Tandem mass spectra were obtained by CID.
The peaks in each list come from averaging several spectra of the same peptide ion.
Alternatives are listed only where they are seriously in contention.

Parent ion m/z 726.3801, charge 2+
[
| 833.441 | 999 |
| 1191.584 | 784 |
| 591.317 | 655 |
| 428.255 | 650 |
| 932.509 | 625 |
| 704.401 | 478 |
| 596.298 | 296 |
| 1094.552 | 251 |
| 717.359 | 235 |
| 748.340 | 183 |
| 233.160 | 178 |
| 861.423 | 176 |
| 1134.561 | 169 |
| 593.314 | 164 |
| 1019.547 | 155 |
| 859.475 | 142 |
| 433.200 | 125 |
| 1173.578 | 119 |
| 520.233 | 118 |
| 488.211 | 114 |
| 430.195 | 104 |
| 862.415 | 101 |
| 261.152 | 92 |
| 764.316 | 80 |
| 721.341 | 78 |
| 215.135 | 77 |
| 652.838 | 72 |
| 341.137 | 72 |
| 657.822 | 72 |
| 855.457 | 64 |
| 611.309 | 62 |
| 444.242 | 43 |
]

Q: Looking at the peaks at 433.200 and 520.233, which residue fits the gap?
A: With a residue mass of 87.032, serine (S) matches the gap of 87.033.

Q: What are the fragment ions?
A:
233.160 → a2+
428.255 → y4+
433.200 → b4+
520.233 → b5+
591.317 → y5+
596.298 → y11++
652.838 → y12++
704.401 → y6+
717.359 → precursor-H2O++
748.340 → b7+
833.441 → y7+
861.423 → b8+
862.415 → b8+ isotope
932.509 → y8+
1019.547 → y9+
1134.561 → y10+
1173.578 → y11-H2O+
1191.584 → y11+

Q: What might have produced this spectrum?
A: FLGN(+0.98)SVEIYPVGR, very strong